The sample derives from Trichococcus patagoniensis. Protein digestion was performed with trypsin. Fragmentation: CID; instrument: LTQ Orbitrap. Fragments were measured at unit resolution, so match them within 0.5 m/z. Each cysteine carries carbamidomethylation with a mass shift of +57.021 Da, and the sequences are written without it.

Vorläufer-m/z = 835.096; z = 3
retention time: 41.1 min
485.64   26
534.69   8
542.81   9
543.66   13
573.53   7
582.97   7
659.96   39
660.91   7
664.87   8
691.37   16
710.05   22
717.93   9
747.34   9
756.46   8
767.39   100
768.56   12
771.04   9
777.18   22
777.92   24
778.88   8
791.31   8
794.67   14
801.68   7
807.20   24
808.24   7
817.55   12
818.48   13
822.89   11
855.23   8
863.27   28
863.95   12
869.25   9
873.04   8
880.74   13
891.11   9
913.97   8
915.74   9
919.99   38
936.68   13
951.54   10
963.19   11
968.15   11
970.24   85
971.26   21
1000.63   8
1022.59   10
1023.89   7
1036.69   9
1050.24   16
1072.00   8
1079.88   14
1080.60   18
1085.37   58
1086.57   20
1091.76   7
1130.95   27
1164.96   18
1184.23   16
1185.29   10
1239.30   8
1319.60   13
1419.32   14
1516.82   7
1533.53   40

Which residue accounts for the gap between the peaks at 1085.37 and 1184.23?
They sit 98.86 apart, and that matches valine (V) (residue mass 99.07).

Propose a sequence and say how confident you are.
SSFDDILLNSKVVDPEGNDITPK - 0.99

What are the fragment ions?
{"y9": 970.24, "y9 2+": 485.64, "y10": 1085.37, "y11": 1184.23, "y17 2+": 919.99, "y20 2+": 1091.76, "y21 2+": 1164.96, "y21 3+": 777.18, "b6": 664.87, "b8": 891.11, "b12": 1319.60, "b12 2+": 659.96, "b13 2+": 710.05, "b14": 1533.53, "b14 2+": 767.39, "b16 2+": 880.74, "b19 2+": 1023.89, "b20 2+": 1079.88, "b21 2+": 1130.95, "y8-H2O": 855.23, "y16 2+ or a8": 863.27, "y9 13C": 971.26, "y10 13C": 1086.57, "y11 13C": 1185.29}

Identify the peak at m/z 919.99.
m/z 919.99 represents y17 2+, namely the last 17 residues (LLNSKVVDPEGNDITPK), charge 2+.

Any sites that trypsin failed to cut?
1, after K11.

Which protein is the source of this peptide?
UPF0291 protein C8U37_12911 (C8U37_12911, A0A2T5I954), residues 42 to 64.

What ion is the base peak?
The signal at m/z 767.39 corresponds to b14 2+, namely the first 14 residues (SSFDDILLNSKVVD), charge 2+.